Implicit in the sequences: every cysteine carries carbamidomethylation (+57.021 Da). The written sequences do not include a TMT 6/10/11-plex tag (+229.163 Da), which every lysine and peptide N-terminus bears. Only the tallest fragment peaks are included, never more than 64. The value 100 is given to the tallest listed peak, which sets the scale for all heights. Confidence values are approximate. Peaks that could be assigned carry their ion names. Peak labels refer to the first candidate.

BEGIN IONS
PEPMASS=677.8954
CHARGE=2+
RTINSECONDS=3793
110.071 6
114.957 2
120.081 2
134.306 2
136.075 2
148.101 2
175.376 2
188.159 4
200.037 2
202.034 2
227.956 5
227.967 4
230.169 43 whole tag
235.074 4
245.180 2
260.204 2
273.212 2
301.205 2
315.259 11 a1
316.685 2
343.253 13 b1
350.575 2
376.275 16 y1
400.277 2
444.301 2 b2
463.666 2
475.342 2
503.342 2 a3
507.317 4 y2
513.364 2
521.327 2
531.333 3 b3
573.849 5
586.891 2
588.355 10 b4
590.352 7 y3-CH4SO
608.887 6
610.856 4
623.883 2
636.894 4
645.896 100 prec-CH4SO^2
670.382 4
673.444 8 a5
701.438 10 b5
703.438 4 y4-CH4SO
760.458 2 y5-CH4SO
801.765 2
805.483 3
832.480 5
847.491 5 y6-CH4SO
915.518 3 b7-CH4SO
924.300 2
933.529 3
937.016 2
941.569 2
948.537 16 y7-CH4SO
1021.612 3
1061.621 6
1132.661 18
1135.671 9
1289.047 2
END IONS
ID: LTSGLM[Oxidation]MK 55% or LTSGLMM[Oxidation]K 40%
The site of the modification is ambiguous.
Protein match: Small ribosomal subunit protein uS7B (RpS5b, Q9VFE4)
Organism: Drosophila melanogaster
Neutral mass: 1353.776 Da

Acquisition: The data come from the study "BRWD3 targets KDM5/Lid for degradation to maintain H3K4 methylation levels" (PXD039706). The sample derives from Drosophila melanogaster. Sample details: material: embryos; time: 18-24 h after egg laying; extract: anti-HA immunoprecipitation; mixed conditions: BRWD3-HA IP and Oregon-R control IP, 3 replicates each. Cleaved with trypsin. Acquired on Orbitrap Fusion with HCD.